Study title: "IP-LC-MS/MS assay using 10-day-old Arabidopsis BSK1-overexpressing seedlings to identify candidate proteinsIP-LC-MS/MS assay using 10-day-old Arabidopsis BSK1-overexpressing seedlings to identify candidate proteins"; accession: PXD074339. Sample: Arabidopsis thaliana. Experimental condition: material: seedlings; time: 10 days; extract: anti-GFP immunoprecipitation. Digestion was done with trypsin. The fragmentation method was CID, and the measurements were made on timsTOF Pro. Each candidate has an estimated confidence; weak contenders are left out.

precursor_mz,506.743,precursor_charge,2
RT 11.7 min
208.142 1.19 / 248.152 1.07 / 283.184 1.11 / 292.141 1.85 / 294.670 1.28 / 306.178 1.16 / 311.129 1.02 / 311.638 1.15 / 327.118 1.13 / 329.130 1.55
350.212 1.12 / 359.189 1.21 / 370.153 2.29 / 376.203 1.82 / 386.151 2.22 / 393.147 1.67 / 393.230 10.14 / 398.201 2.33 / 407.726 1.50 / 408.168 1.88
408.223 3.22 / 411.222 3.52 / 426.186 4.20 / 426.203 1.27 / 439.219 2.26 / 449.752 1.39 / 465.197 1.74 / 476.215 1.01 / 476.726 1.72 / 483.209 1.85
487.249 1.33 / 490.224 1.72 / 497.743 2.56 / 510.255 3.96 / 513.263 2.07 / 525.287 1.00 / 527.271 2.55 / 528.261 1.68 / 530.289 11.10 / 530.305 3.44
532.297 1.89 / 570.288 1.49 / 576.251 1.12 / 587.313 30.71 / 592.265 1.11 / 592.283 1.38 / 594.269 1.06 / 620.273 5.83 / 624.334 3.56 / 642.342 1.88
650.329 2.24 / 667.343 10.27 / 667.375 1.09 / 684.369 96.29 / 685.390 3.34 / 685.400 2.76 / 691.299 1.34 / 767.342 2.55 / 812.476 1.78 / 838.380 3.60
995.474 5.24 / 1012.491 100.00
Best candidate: C[Pyro-carbamidomethyl]GKPGHFAR
Reliability: 0.75
Lower-ranked matches: another sequence or form (0.25)
Measured neutral mass: 1011.471 Da
Identified fragments:
y3: 393.230
y4: 530.289
y5: 587.313
y6: 684.369
b3: 329.130
b4: 426.186
b5: 483.209
b6: 620.273
b7: 767.342
b8: 838.380
y3-NH3: 376.203
y4-NH3: 513.263
y5-NH3: 570.288
y6-NH3: 667.343
b5-H2O: 465.197
prec-H2O^2: 497.743
prec: 1012.491
PGHFA internal: 510.255